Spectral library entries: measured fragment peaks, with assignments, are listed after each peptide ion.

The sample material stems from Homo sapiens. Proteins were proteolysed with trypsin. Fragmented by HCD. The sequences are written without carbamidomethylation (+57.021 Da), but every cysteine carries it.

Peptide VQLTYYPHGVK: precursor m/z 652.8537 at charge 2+
117.102 38
120.080 11
129.102 72 y1-18
130.086 15 y1-17
136.075 23 Y immonium
137.459 6
147.113 28 y1
165.330 6
182.271 6
183.112 10
189.604 6
194.081 12
206.439 6
207.123 10
211.107 36 b2-17
217.107 12
219.540 7
226.118 18
228.134 86 b2
233.901 7
235.118 17
240.134 10
244.128 25
246.089 11
261.155 35
269.126 6
274.130 24
292.138 10 PHG internal
292.615 6
294.952 7
303.202 27 y3
307.175 7
341.217 9 b3
351.562 9
360.191 10
366.611 6
374.238 11
391.207 14 PHGV internal
403.187 54
420.991 7
440.261 25 y4
450.243 14
516.496 6
519.303 6
537.313 100 y5
700.370 17 y6
726.121 6
727.832 6
757.448 7
759.350 17
860.394 18
863.428 12
903.438 14
931.440 28
934.416 11
964.488 44 y8
1016.516 19
1044.508 15
1047.497 17
1077.569 34 y9
1148.672 9
1159.536 11
1213.792 7
1232.915 10
Match probability: 0.99

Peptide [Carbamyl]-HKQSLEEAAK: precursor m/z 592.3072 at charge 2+
84.081 33 K-17 immonium
86.097 6 L/I immonium
91.058 35
102.055 8 E immonium
110.064 3
110.071 100 H immonium
129.102 86 y1-18
130.086 31 y1-17
147.112 47 y1
149.044 6
153.077 35 a1
155.092 3
158.964 12
167.055 13
181.071 39 b1
200.138 9 y2-18
201.123 7 y2-17
218.149 30 y2
221.083 7
222.124 2
225.042 3
231.123 3
239.094 31
248.149 12
259.092 6 EE internal
266.161 24
268.978 8
281.050 2
285.008 64
289.186 23 y3
292.139 38 b2-17
299.060 30
303.018 10
309.165 9 b2
312.119 2 EEA-18 internal
330.127 7 EEA internal
330.163 3 SLE internal
344.974 8
355.068 98
373.079 8
376.207 7
400.217 3 y4-18
402.187 7
403.171 3
415.035 3
418.227 10 y4
418.995 13
420.196 14 b3-17
502.272 7 y9^2
529.715 3
530.242 3 y5-17
547.269 8 y5
570.802 36
583.797 14
584.288 7
660.346 8
747.386 32 y7
857.424 7 y8-18
858.421 19 y8-17
859.412 3
875.439 24 y8
994.471 2
1003.537 17 y9
1004.523 8
Match probability: 0.99

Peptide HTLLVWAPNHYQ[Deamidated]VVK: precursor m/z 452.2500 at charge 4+
110.072 21 H immonium
122.081 3
129.102 13 y1-18
130.065 23
130.086 12 y1-17
132.081 8
147.113 18 y1
158.097 7
159.092 47 W immonium
170.060 11
185.107 4
187.087 18
212.103 9 PN internal
213.103 7
221.104 3 b2-18
230.129 15 WA-28 internal
239.114 27 b2
241.097 7
246.181 8 y2
258.124 12 WA internal
267.109 4
286.155 5 VW internal
290.161 17
308.172 4
316.178 4
334.187 6 b3-18
345.250 6 y3
349.162 4 PNH internal
352.198 23 b3
387.711 3 y6^2
419.277 5
437.287 13 a4
444.734 3 y7^2
447.272 16 b4-18
449.724 5
465.282 100 b4
474.294 4 y4
484.255 6
484.749 9 y8-17^2
492.767 9
493.260 41 y8^2
518.345 3
528.286 4
528.779 20 y9^2
535.325 5
536.356 8 a5
546.340 15 b5-18
564.351 41 b5
613.304 5 y10-17^2
621.819 10 y10^2
633.370 3
636.373 3
637.357 11 y5
641.266 4 PNHYQ[Deamidated] internal
723.311 3
740.339 8 PNHYQ[Deamidated]V internal
750.436 6 b6
773.429 4
774.416 13 y6
811.377 3
839.408 6
888.461 6 y7
984.527 3
985.511 16 y8
Match probability: 0.98